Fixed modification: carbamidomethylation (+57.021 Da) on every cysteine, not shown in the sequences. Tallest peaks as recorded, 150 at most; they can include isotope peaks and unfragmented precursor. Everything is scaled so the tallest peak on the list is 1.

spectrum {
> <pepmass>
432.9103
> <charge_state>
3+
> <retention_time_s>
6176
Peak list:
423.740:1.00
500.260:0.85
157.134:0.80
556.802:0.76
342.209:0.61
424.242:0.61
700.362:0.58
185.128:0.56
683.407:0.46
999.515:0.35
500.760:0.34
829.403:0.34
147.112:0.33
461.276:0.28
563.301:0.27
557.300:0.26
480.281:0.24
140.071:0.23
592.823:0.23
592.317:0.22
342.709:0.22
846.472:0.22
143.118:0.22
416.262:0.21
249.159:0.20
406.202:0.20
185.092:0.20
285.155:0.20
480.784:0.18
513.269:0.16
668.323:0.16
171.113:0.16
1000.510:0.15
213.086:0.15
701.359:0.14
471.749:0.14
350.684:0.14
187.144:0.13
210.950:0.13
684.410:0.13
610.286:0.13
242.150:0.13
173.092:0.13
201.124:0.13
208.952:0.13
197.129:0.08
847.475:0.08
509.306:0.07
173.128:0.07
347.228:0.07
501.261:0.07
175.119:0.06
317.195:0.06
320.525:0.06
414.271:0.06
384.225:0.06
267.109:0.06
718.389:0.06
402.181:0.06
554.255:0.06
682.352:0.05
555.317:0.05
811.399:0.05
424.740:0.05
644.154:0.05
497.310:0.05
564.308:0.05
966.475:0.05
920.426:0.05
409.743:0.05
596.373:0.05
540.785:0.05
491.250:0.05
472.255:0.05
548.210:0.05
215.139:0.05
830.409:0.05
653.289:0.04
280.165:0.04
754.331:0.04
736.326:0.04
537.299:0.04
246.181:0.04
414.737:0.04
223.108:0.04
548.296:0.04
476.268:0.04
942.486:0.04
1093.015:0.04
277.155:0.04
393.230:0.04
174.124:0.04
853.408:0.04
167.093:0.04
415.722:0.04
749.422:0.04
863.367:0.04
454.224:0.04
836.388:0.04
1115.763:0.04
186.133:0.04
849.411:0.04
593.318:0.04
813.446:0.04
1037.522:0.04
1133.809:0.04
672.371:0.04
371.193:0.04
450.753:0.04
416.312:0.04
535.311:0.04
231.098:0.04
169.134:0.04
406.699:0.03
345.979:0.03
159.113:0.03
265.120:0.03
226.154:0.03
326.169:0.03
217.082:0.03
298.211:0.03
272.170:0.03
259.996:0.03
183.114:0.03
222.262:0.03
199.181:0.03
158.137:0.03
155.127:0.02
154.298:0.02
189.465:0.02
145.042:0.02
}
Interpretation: LALGLEHSETVK 99%
Formula: C57H97N15O19 | Calculated monoisotopic mass: 1295.7085 Da | Error: +0.4 ppm | Source protein: Thioredoxin domain-containing protein 5 (TXNDC5, Q8NBS9) | Position in protein: 230-241 | Organism: Homo sapiens | Observed mass: 1295.709 Da
Annotated peaks:
int(LG-CO) 143.118
y1 147.112
a2 157.134
a2 13C 158.137
int(LG) 171.113
int(TV-CO) 173.128
int(TV-H2O) 183.114
b2 185.128
b2 13C 186.133
int(TV) 201.124
int(ET-H2O) 213.086
int(SE) 217.082
int(ET) 231.098
int(ALG) 242.150
y2 246.181
int(EH) 267.109
b3 298.211
y3 347.228
y6²⁺ 350.684
y7-H2O²⁺ 406.202
y8²⁺ 471.749
y8²⁺ 13C 472.255
y4 476.268
y9-H2O²⁺ 491.250
y9²⁺ 500.260
y9²⁺ 13C 500.760
y9²⁺ 13C2 501.261
y10²⁺ 556.802
y10²⁺ 13C 557.300
y5 563.301
y5 13C 564.308
y11²⁺ 592.317
y11²⁺ 13C 592.823
y6-H2O 682.352
y6 700.362
y6 13C 701.359
y7-H2O 811.399
y7 829.403
y7 13C 830.409
y8 942.486
y9 999.515
y9 13C 1000.510

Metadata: Taxon: Homo sapiens. Sample conditions: strain: U2OS; material: whole cell lysate; method: SILAC (light vs heavy arginine), Q Exactive Top10 DDA. Method used for fragmentation: HCD.